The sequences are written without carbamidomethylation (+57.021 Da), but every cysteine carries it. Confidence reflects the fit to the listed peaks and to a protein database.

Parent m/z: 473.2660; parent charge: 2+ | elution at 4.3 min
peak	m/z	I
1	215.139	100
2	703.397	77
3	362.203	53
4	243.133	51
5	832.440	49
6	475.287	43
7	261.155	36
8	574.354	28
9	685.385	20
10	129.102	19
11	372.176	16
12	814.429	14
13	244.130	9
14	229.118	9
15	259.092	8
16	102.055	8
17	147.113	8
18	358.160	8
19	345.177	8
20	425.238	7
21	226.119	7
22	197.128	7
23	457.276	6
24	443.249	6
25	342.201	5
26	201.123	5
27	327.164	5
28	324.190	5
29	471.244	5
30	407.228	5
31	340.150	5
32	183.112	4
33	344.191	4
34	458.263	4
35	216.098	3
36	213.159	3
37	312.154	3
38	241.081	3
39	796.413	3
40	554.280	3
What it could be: {"LEEVLTNK": "confident"}
Formula: C41H72N10O15
Calculated mass: 944.5179 Da
Mass error: -0.4 ppm
Intensity explained: 90%
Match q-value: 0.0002
Precursor neutral mass: 944.517 Da
Annotated peaks: 215.139 = a2, 703.397 = y6, 362.203 = y3, 243.133 = b2, 832.440 = y7, 475.287 = y4, 261.155 = y2, 574.354 = y5, 129.102 = y1-H2O, 372.176 = b3, 814.429 = y7-H2O, 244.130 = y2-NH3, 229.118 = internal EV, 259.092 = internal EE, 102.055 = imm(E), 147.113 = y1, 358.160 = internal EEV, 345.177 = y3-NH3, 457.276 = y4-H2O, 443.249 = a4, 342.201 = internal EVL, 201.123 = internal EV-CO, 324.190 = internal EVL-H2O, 471.244 = b4, 340.150 = internal EEV-H2O, 344.191 = y3-H2O, 458.263 = y4-NH3, 216.098 = internal TN, 213.159 = internal VL, 241.081 = internal EE-H2O

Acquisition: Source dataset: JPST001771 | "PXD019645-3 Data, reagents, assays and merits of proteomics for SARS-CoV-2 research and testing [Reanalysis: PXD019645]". Sample conditions: material: cells. Digestion: trypsin. These spectra were measured on Orbitrap Fusion Lumos.